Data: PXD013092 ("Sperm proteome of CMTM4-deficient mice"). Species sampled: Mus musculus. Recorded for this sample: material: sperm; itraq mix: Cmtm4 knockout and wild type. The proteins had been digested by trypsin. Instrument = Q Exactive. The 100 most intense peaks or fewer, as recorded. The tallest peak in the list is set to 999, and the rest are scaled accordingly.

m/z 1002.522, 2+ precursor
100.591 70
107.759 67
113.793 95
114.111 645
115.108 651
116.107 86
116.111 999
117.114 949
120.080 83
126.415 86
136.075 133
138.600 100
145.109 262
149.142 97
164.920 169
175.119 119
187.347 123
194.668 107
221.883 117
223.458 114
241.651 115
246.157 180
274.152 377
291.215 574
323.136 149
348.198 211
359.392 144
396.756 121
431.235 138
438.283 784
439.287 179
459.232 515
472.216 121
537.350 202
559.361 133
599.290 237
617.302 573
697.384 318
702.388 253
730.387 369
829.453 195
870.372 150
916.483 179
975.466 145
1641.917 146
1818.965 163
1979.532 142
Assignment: (itraq4)-EGQTGIVSLYDC(cam)VFK(itraq4) (confident)
Modified residues: an iTRAQ 4-plex tag on the N-terminus, carbamidomethylation on C12 and an iTRAQ 4-plex tag on K15
Chemical formula: C84[13C]6H142N20[15N]2O27S
Calculated monoisotopic mass: 2003.0277 Da
Intensity explained: 76%
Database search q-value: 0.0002
Source protein: Cilia- and flagella-associated protein 90 (Cfap90, Q9DAR0)
Protein's organism: Mus musculus
Order not shown by the fragments: G2-Q3, T4-G5, Y10-D11
Fragment matches: 114.11 reporter, 115.11 reporter, 116.11 reporter, 116.11 reporter, 117.11 reporter, 120.08 Imm-F, 136.08 Imm-Y, 145.11 cleaved tag, 246.16 a1, 274.15 b1, 291.22 y1, 431.24 a3, 438.28 y2, 439.29 y2 13C, 459.23 b3, 537.35 y3, 599.29 b5-H2O, 617.30 b5, 697.38 y4, 702.39 a6, 730.39 b6, 829.45 b7, 916.48 b8, 975.47 y6